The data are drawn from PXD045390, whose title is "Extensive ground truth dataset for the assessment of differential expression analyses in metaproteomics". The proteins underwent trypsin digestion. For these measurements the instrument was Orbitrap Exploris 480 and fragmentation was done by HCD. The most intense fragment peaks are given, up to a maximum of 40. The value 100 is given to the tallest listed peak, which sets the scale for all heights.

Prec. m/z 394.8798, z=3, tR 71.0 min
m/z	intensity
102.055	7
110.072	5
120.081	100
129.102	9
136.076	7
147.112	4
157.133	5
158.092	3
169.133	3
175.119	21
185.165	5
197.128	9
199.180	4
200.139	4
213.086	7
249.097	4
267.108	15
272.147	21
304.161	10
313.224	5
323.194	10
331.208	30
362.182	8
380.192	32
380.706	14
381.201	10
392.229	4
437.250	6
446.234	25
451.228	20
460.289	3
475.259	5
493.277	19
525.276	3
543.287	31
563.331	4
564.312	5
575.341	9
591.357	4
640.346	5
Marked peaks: y1 = 175.119; y3 = 331.208; y4 = 446.234; y5 = 543.287; y5++ = 272.147; b2 = 267.108; b3 = 380.192; b4 = 493.277; b5 = 640.346; y1-NH3 = 158.092; y5-H2O = 525.276; b2-H2O = 249.097; b3-H2O = 362.182; a1 = 102.055; int. PD = 213.086; H immonium = 110.072; F immonium = 120.081
Peptide call: EHLLFPDGVR
Confidence in the match: 99%
Mods: none; Calculated monoisotopic mass: 1181.6193 Da; Share of listed intensity explained: 68%; Bonds covered: 7 of 9; Precursor neutral mass: 1181.618 Da; Residues the ladder does not order: E1-H2, G8-V9